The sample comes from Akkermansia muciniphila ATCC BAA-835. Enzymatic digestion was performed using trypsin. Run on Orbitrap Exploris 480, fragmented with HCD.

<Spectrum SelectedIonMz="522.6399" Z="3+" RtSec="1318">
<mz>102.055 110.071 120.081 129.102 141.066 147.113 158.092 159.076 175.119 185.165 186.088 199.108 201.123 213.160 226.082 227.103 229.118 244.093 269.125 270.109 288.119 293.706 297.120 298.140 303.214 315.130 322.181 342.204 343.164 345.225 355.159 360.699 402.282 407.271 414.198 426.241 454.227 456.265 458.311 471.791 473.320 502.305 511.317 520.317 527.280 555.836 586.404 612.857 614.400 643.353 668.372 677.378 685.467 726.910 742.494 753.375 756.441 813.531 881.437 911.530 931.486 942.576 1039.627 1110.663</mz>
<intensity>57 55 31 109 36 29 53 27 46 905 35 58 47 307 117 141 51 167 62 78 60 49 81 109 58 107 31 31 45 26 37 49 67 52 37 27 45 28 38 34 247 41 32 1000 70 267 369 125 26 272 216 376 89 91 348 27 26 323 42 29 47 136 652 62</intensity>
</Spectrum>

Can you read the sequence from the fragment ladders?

Precursor at m/z 522.6399 and 3+, hence neutral mass 1564.898 Da.

y ions: C-terminus first, starting mass water plus a proton (19.018):
y1 147.113: +128.095 = K
y2 303.214: +156.101 = R
y3 402.282: +99.068 = V
y4 473.320: +71.038 = A
y5 586.404: +113.084 = L/I
y6 685.467: +99.063 = V
y7 742.494: +57.027 = G
y8 813.531: +71.037 = A
y9 942.576: +129.045 = E
y10 1039.627: +97.051 = P
y11 1110.663: +71.036 = A
MH+ minus the last y ion: 455.24 = a gap that this step does not resolve

Series: b; read from: N-terminus; start: a proton (1.007):
b2 213.160: +212.153 = a gap consistent with L/I + V
b3 342.204: +129.044 = E
b5 527.280: +185.076 = a gap consistent with A + N, or G + Q
b7 753.375: +226.095 = a gap consistent with E + P
b? 881.437: +128.062 = a gap consistent with Q, or A + G

Between the cleavages of b 342.204 and y 1110.663, by the precursor mass: 114.05 = N

These singly charged ions give only part of the sequence: [212.153]ENAPEAGVLAVRK. L stands for leucine or isoleucine, which have the same mass.

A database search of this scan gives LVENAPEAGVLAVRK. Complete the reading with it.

212.153: LV, 212.152 by calculation
Whole peptide: calculated 1564.894 Da, measured 1564.898.

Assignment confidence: firm
Matched peaks:
m/z 147.11: y1
m/z 303.21: y2
m/z 402.28: y3
m/z 473.32: y4
m/z 586.40: y5
m/z 293.71: y5++
m/z 685.47: y6
m/z 742.49: y7
m/z 813.53: y8
m/z 407.27: y8++
m/z 942.58: y9
m/z 471.79: y9++
m/z 1039.63: y10
m/z 520.32: y10++
m/z 1110.66: y11
m/z 555.84: y11++
m/z 612.86: y12++
m/z 677.38: y13++
m/z 726.91: y14++
m/z 213.16: b2
m/z 342.20: b3
m/z 527.28: b5
m/z 753.38: b7
m/z 881.44: b9
m/z 129.10: y1-H2O
m/z 668.37: y13-H2O++
m/z 185.17: a2
m/z 158.09: int NA-CO
m/z 186.09: int NA
m/z 199.11: int PE-CO
m/z 201.12: int VE-CO
m/z 226.08: int EN-H2O
m/z 227.10: int PE
m/z 229.12: int VE
m/z 244.09: int EN
m/z 297.12: int ENA-H2O
m/z 298.14: int APE
m/z 315.13: int ENA
m/z 343.16: int VEN
m/z 355.16: int PEAG
m/z 414.20: int VENA
m/z 454.23: int PEAGV
m/z 102.06: imm(E)